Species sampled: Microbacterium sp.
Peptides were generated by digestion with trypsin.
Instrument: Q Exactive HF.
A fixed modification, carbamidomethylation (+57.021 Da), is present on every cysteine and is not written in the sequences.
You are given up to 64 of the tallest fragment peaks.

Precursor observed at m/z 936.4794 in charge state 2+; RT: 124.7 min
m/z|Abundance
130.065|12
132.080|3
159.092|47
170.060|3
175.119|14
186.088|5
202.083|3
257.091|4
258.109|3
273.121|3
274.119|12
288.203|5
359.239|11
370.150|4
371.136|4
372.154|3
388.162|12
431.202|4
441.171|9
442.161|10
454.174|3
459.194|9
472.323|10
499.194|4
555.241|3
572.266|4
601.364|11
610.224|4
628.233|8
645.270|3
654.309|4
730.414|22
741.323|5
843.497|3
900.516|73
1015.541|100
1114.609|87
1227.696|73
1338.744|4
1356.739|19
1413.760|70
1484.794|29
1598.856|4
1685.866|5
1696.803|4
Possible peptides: {"WSNAGELVDGIEELAIR": "very high"}
Calculated monoisotopic mass: 1870.9425 Da; Precursor error: +0.9 ppm; Explained intensity: 91%; Bond coverage: 16 of 16; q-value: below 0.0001; Observed mass: 1870.944 Da
Fragment assignments:
- y(1), 175.12
- y(2), 288.20
- y(3), 359.24
- y(4), 472.32
- y(5), 601.36
- y(6), 730.41
- y(7), 843.50
- y(8), 900.52
- y(9), 1015.54
- y(10), 1114.61
- y(11), 1227.70
- y(12), 1356.74
- y(13), 1413.76
- y(14), 1484.79
- y(15), 1598.86
- y(16), 1685.87
- b(2), 274.12
- b(3), 388.16
- b(4), 459.19
- b(6), 645.27
- b(3)-H2O, 370.15
- b(3)-NH3, 371.14
- b(5)-NH3, 499.19
- b(6)-NH3, 628.23
- b(7)-NH3, 741.32
- a(4), 431.20
- int NA, 186.09
- int SN, 202.08
- int AGE, 258.11
- int SNA, 273.12
- int NAGE, 372.15
- Imm-W, 159.09